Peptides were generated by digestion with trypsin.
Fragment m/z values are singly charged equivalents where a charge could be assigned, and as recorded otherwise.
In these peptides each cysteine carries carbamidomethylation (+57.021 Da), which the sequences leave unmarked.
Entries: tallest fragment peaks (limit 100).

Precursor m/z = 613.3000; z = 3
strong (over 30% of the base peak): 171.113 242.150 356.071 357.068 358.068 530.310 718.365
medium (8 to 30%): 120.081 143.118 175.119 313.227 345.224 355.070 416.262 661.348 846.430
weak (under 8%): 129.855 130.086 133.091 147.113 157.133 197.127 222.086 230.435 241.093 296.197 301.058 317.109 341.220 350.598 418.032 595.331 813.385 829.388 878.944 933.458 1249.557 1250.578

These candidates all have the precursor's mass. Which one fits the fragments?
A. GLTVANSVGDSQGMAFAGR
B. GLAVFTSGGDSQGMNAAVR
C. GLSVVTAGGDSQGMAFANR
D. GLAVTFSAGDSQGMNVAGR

GLAVFTSGGDSQGMNAAVR, option B. The matched b and y ions number 2 for A, 12 for B, 2 for C and 5 for D.

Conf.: secure, 99%
Explained peaks: 718.365 = y7; 242.150 = b3; 530.310 = y5; 171.113 = b2; 143.118 = a2; 416.262 = y4; 661.348 = y6; 175.119 = y1; 846.430 = y8; 345.224 = y3; 120.081 = immonium F; 829.388 = y8-NH3; 933.458 = y9; 341.220 = b4; 1249.557 = y13; 317.109 = int. SGGD